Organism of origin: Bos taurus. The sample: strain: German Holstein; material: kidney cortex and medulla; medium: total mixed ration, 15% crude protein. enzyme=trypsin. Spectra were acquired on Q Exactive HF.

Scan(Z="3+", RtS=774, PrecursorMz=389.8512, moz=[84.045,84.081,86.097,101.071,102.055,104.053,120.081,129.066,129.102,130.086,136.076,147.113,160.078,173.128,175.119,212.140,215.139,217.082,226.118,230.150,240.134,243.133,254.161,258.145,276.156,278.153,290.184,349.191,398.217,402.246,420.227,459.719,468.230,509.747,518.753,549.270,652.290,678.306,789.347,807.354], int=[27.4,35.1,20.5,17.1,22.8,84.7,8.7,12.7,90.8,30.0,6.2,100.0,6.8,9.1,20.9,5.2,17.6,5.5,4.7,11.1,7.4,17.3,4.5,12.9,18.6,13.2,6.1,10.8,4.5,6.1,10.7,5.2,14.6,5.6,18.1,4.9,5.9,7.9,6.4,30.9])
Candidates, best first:
#1 MTKEEEAAMK [0.99]
Mods: none | Elemental formula: C47H82N12O18S2 | Calculated monoisotopic mass: 1166.5311 Da | Order not fixed by the main ion series: none
Fragment matches:
147.113: y(1)
278.153: y(2)
349.191: y(3)
420.227: y(4)
549.270: y(5)
678.306: y(6)
807.354: y(7)
468.230: y(8)^2
518.753: y(9)^2
129.102: y(1)-H2O
130.086: y(1)-NH3
789.347: y(7)-H2O
459.719: y(8)-NH3^2
509.747: y(9)-H2O^2
212.140: int(TK-H2O)
230.150: int(TK)
240.134: int(KE-H2O)
258.145: int(KE)
84.045: imm E-H2O
84.081: imm K-NH3
102.055: imm E
104.053: imm M